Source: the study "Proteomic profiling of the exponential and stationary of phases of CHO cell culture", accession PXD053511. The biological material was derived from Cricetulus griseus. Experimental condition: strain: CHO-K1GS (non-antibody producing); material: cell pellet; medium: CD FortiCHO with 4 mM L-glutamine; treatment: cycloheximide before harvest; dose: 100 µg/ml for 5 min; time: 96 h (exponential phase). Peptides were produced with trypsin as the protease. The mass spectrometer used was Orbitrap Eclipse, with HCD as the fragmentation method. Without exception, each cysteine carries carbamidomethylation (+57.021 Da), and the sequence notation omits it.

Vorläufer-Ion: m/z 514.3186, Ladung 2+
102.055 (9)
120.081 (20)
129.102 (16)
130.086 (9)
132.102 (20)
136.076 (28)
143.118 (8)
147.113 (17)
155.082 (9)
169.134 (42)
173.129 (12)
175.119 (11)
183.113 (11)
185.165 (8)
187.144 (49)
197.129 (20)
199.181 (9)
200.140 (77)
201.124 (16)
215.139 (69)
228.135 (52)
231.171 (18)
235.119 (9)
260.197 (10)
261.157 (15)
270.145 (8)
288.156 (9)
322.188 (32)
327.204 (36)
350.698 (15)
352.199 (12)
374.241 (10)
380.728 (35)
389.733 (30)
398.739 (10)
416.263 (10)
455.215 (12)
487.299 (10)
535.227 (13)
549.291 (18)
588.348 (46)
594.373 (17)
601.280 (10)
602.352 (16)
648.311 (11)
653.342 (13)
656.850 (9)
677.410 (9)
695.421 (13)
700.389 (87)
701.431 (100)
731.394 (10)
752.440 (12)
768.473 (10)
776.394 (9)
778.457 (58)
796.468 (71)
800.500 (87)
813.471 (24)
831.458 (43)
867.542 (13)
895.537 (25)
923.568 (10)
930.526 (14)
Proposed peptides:
- NLVLTALQR (0.99)
Modified residues: none
Explained intensity: 28%
Residues whose order the peaks leave open: N1-L2, L7-Q8
Fragment assignments: y(1) at 175.12, a(2) at 200.14, b(2) at 228.14, b(3) at 327.20, y(3) at 416.26, y(4) at 487.30, y(5) at 588.35, y(6) at 701.43, y(7) at 800.50
Likely interfering peptide: DNPHAIYEDLINK, charge 3, m/z 514.59; its peaks: y(1) at 147.11, y(2) at 261.16, y(3) at 374.24, b(5) at 535.23, y(5) at 602.35, b(6) at 648.31, y(6) at 731.39